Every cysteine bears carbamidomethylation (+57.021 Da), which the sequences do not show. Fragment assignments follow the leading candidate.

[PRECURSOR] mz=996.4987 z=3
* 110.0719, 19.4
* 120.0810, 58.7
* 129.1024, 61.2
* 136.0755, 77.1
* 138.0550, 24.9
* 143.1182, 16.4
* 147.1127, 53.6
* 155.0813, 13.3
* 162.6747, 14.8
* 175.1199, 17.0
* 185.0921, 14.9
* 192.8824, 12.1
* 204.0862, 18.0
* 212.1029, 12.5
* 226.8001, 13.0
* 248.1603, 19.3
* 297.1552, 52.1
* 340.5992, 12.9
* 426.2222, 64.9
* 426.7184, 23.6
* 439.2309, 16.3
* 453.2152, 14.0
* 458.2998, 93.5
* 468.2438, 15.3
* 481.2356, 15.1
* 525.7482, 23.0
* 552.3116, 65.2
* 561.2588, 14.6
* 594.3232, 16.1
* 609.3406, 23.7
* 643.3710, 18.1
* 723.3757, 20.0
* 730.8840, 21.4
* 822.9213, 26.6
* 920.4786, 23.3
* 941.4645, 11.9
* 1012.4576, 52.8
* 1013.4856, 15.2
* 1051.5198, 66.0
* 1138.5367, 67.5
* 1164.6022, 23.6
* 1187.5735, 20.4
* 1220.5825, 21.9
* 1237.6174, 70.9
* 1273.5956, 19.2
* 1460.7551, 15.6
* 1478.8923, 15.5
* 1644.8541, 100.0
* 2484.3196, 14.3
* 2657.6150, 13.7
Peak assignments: y1 +K = 147.1127 | y2 +T = 248.1603 | y4 +PI = 458.2998 | y6 +GQ = 643.3710 | y8 +YN = 920.4786 | y9 +M = 1051.5198 | y10 +I = 1164.6022 | y13 +PAQ = 1460.7551 | y13++ = 730.8840 | y15 +PS = 1644.8541 | y15++ = 822.9213 | y1-H2O = 129.1024 | b6-CH4SO = 594.3232 | internal-PAQ = 297.1552 | immonium Y = 136.0755
Peptide matches:
* (ac)-M(ox)GQLGLGNQTDAVPSPAQIMYNGQPITK - 0.90
Mods: acetylation on the N-terminus and oxidation on M1; Precursor error: +7.2 ppm; Explained intensity: 44%; Bond coverage: 9 of 27; Order not shown by the fragments: M1-V13, P14-S15, P16-Q18, Y21-N22, G23-Q24, P25-I26

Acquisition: The sample analysed here came from Homo sapiens. Enzyme: trypsin. Fragmentation was done with HCD.